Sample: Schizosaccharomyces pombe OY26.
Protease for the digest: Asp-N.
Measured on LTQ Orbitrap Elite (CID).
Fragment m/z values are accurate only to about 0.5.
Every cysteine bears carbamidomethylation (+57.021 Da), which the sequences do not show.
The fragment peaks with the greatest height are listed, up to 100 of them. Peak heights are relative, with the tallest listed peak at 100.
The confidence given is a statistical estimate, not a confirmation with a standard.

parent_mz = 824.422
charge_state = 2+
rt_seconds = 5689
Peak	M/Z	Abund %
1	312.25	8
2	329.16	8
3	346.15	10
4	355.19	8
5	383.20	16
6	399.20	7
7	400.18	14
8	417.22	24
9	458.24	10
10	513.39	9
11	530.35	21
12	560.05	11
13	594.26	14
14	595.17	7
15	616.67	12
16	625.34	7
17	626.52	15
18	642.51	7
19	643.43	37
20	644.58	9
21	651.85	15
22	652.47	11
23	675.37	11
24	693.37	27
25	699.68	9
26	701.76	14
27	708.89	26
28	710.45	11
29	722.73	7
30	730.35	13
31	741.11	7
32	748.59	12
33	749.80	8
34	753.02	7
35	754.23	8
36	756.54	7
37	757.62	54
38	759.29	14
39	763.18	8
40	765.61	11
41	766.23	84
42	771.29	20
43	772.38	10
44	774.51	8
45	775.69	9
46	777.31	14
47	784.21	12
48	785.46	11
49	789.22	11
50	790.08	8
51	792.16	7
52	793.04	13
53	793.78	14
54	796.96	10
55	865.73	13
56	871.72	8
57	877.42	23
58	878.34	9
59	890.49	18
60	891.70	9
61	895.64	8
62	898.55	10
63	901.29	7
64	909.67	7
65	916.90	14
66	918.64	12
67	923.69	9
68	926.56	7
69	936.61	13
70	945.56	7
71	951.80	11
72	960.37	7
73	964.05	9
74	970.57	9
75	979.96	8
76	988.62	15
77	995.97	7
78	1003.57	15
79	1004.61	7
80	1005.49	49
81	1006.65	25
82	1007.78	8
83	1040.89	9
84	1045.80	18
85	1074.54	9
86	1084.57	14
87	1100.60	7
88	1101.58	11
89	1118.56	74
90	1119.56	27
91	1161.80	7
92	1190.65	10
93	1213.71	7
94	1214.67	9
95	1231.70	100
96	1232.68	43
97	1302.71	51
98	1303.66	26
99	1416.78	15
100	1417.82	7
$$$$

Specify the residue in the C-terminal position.
V (valine).

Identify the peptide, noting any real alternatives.
DINDGKSFQLLANNV (prob. 99%)

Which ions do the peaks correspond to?
346.15	y3
417.22	y4
530.35	y5
643.43	y6
918.64	y8
1190.65	y11
710.45	y13 2+
458.24	b4
730.35	b7
877.42	b8
1118.56	b10
1231.70	b11
1302.71	b12
1416.78	b13
329.16	y3-NH3
399.20	y4-H2O
400.18	y4-NH3
625.34	b6-H2O
1100.60	b10-H2O
1101.58	b10-NH3
1213.71	b11-H2O
1214.67	b11-NH3
1005.49	y9 or b9
644.58	y6 isotope
878.34	b8 isotope
1119.56	b10 isotope
1232.68	b11 isotope
1303.66	b12 isotope
1417.82	b13 isotope

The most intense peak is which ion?
Identity of m/z 1231.70: b11 - the first 11 residues (DINDGKSFQLL), charge 1+.